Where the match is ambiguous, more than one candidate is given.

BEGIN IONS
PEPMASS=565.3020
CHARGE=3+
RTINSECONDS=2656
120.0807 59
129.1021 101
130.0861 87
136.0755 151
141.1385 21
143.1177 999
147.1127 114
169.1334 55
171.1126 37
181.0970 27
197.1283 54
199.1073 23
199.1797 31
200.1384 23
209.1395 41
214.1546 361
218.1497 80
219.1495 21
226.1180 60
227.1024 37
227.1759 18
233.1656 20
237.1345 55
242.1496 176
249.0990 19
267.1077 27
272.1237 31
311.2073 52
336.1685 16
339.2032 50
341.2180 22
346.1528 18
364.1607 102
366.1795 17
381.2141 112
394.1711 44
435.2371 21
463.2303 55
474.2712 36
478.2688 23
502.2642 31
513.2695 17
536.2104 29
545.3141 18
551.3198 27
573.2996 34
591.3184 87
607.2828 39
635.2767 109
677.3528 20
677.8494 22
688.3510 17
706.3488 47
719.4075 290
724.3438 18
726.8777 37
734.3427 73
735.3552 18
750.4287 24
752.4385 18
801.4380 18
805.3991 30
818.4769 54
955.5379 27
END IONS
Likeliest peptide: (cam)-LAVGDPEHVPAGIYAK
Estimated probability: 0.85
Error: +0.4 ppm
Cleavages seen: 11 of 15
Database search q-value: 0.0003
Source protein: Molybdate-binding protein ModA (modA, P37329)
Position in protein: 139-154
Residues whose order the peaks leave open: G4-D5, P6-E7, P10-A11, G12-I13
Peak labels: 129.1021 y1-18, 130.0861 y1-17, 136.0755 immonium Y, 143.1177 a1, 147.1127 y1, 169.1334 internal VP-28, 171.1126 b1, 197.1283 internal VP, 199.1073 internal PE-28, 200.1384 y2-18, 209.1395 internal HV-28, 214.1546 a2, 218.1497 y2, 226.1180 internal PAG, 227.1024 internal PE, 237.1345 internal HV, 242.1496 b2, 249.0990 internal EH-18, 267.1077 internal EH, 272.1237 internal VGD, 339.2032 internal PAGI, 341.2180 b3, 346.1528 internal PEH-18, 364.1607 internal PEH, 366.1795 internal EHV, 381.2141 y3, 463.2303 internal PEHV, 478.2688 y9^2, 502.2642 internal PAGIY, 513.2695 b5, 551.3198 y5, 573.2996 internal PAGIYA, 591.3184 y11^2, 719.4075 y7, 726.8777 y14^2, 818.4769 y8, 955.5379 y9

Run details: The sample was sourced from Escherichia coli. Digestion protease: trypsin. Instrument = Q Exactive; fragmentation = HCD.